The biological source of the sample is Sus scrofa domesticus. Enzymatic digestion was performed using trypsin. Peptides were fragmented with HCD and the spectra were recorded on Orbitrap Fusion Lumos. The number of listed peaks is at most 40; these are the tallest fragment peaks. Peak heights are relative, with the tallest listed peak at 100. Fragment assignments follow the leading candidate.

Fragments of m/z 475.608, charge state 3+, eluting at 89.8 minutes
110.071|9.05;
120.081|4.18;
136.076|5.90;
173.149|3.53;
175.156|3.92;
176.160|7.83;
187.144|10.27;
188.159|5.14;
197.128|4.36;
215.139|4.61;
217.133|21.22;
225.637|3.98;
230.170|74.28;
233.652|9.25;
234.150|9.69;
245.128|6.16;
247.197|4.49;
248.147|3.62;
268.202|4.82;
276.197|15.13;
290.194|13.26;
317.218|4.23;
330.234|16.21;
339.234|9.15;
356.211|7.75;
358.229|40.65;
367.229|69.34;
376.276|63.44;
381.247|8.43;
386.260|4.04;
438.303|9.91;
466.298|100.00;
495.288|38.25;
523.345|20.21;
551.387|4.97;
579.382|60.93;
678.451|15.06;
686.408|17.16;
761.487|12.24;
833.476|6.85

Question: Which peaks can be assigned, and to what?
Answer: 376.276 y1 +K[TMT6plex], 523.345 y2 +F, 686.408 y3 +Y, 833.476 y4 +F, 358.229 b1 +[TMT6plex]-Q, 495.288 b2 +H, 248.147 b2^2, 330.234 a1, 110.071 immonium H, 120.081 immonium F, 136.076 immonium Y, 230.170 tag ion

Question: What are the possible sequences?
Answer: [TMT6plex]-QHPFYFK[TMT6plex], probability 0.99